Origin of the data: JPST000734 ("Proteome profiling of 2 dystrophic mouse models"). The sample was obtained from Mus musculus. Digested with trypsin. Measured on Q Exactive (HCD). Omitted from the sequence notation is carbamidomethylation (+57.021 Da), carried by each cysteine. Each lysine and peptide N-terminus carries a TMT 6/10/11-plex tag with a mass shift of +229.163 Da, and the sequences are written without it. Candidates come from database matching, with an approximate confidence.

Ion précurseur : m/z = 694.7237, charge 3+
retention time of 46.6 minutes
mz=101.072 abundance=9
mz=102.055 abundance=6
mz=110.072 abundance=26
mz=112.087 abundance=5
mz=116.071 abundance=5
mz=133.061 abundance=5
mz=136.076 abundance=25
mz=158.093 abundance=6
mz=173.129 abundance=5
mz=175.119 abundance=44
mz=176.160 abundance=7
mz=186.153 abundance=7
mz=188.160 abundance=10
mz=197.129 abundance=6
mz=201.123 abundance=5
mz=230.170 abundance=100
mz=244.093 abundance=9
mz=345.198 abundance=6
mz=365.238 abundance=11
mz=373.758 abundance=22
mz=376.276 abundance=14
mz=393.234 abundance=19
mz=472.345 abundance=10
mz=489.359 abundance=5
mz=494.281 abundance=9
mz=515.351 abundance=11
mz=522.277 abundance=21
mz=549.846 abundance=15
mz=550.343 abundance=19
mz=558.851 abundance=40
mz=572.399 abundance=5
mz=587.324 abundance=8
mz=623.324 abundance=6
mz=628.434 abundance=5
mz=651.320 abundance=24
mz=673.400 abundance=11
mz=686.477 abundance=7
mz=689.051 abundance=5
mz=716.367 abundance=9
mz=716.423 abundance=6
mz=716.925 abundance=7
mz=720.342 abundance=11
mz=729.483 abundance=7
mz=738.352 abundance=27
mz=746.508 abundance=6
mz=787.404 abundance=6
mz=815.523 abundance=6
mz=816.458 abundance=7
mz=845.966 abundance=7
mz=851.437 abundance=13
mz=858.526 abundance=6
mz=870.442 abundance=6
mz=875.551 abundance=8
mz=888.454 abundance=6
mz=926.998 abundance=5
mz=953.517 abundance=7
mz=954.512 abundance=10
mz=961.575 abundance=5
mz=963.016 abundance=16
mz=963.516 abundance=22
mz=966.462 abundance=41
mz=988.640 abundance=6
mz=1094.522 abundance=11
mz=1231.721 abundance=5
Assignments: 175.12: y(1) +R | 746.51: y(4) +TLK | 373.76: y(4)^2+ | 875.55: y(5) +E | 988.64: y(6) +L | 558.85: y(7)^2+ +Q | 1231.72: y(8) +D | 716.42: y(10)^2+ +SL | 393.23: b(1) +Y | 522.28: b(2) +E | 651.32: b(3) +E | 738.35: b(4) +S | 851.44: b(5) +L | 966.46: b(6) +D | 1094.52: b(7) +Q | 158.09: y(1)-NH3 | 515.35: y(2)-NH3 | 628.43: y(3)-NH3 | 729.48: y(4)-NH3 | 858.53: y(5)-NH3 | 549.85: y(7)-H2O^2+ | 550.34: y(7)-NH3^2+ | 720.34: b(4)-H2O | 365.24: a(1) | 494.28: a(2) | 623.32: a(3) | 689.05: parent-NH3^3+ | 173.13: internal-SL-CO | 201.12: internal-SL | 244.09: internal-DQ | 572.40: internal-TLK | 101.07: immonium Q | 102.06: immonium E | 112.09: immonium R-NH3 | 136.08: immonium Y | 230.17: tag ion | 716.93: y(10)^2+ M+1
Best match: YEESLDQLETLKR (confidence 99%)
PTMs: only the fixed ones; Precursor error: +4.0 ppm; Matched intensity: 71%; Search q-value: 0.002; Peptide ends: one end was not made by the enzyme; Stretches of unproven order: T10-K12